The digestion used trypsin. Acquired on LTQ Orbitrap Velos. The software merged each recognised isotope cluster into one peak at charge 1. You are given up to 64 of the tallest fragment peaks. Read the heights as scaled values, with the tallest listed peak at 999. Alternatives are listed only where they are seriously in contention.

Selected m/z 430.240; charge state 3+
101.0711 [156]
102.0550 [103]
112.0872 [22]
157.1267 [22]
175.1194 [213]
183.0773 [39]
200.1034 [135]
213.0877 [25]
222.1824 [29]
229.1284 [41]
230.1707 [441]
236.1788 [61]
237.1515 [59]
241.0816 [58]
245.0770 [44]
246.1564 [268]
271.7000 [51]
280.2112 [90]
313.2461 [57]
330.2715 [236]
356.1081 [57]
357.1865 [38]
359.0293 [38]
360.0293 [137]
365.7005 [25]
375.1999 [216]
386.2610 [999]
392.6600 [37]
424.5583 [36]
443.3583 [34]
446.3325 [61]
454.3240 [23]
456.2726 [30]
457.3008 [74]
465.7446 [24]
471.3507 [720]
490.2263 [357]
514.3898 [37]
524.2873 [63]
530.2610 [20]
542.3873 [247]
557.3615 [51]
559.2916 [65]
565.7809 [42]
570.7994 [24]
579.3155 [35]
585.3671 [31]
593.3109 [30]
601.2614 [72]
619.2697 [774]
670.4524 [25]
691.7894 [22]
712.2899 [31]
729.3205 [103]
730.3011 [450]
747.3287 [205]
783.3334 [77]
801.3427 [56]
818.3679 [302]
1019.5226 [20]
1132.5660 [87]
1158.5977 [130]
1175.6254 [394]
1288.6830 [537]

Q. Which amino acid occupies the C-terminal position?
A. R (arginine).

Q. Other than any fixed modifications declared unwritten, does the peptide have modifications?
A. Yes (a TMT 6/10/11-plex tag on K2).

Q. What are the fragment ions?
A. y1 = 175.1194, y2 = 246.1564, y3 = 375.1999, y4 = 490.2263, y5 = 619.2697, y6 = 747.3287, y7 = 818.3679, y8 = 1175.6254, b2 = 471.3507, b2²⁺ = 236.1788, b3 = 542.3873, b3²⁺ = 271.7000, b4 = 670.4524, y2-NH3 = 229.1284, y3-H2O = 357.1865, y5-H2O = 601.2614, y6-H2O = 729.3205, y6-NH3 = 730.3011, y7-NH3 = 801.3427, y8-NH3 = 1158.5977, y8-H2O²⁺ = 579.3155, b2-NH3 = 454.3240, a2 = 443.3583, a3 = 514.3898, int. AQ = 200.1034, int. ED = 245.0770, int. K[TMT6plex]AQ = 557.3615, immonium Q = 101.0711, immonium E = 102.0550, immonium R-NH3 = 112.0872, tag ion = 230.1707

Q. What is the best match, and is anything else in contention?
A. IK[TMT6plex]AQEDEAR (confident)

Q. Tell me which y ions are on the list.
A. y1, y2, y3, y4, y5, y6, y7 and y8.

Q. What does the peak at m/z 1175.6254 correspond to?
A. m/z 1175.6254 is identified as y8, representing the last 8 residues (KAQEDEAR), charge 1+.

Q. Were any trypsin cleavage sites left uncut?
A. Total missed: 1 (after K2).